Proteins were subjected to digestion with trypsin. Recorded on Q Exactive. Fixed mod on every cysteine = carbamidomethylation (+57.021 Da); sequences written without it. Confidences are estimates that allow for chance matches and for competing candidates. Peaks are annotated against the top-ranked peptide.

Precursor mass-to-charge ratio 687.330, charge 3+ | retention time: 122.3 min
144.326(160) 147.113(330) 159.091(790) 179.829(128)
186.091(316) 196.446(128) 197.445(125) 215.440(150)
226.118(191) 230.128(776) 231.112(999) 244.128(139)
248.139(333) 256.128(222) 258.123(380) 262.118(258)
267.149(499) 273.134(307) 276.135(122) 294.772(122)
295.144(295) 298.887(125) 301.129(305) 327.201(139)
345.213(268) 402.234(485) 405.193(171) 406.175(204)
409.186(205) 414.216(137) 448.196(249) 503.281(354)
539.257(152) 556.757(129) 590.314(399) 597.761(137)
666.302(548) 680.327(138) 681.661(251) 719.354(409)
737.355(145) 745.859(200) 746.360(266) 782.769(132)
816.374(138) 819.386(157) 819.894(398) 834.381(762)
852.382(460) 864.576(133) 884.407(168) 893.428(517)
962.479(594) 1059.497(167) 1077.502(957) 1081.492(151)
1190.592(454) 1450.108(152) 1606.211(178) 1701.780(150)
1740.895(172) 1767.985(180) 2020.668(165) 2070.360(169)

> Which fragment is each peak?
y(1) 147.113, imm. W 159.091, internal DK 244.128, a(2) 248.139, internal TGP 256.128, b(2)-H2O 258.123, internal FN 262.118, internal FF-CO 267.149, internal NW-CO 273.134, b(2) 276.135, internal FF 295.144, internal NW 301.129, y(3)-H2O 327.201, y(3) 345.213, y(4) 402.234, b(3)-H2O 405.193, b(3)-NH3 406.175, y(8)-NH3++ 409.186, internal NWL 414.216, internal FNW 448.196, y(5) 503.281, y(10)++ 539.257, y(6) 590.314, b(5)-H2O 666.302, y(12)-NH3++ 680.327, precursor-NH3+++ 681.661, y(7) 719.354, y(13)++ 745.859, y(13)++ 13C 746.360, y(8)-H2O 816.374, y(14)++ 819.386, y(8) 834.381, b(6)-H2O 852.382, y(15)-NH3++ 884.407, y(9) 962.479, y(10)-H2O 1059.497, y(10) 1077.502, y(11) 1190.592

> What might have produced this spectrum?
QFFFNWLDKDESTGPTK
Match confidence: high
Other possibilities: none close

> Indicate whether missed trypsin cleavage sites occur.
1: after K9.

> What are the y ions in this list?
y1, y3, y4, y5, y6, y7, y8, y9, y10, y11, y13 and y14.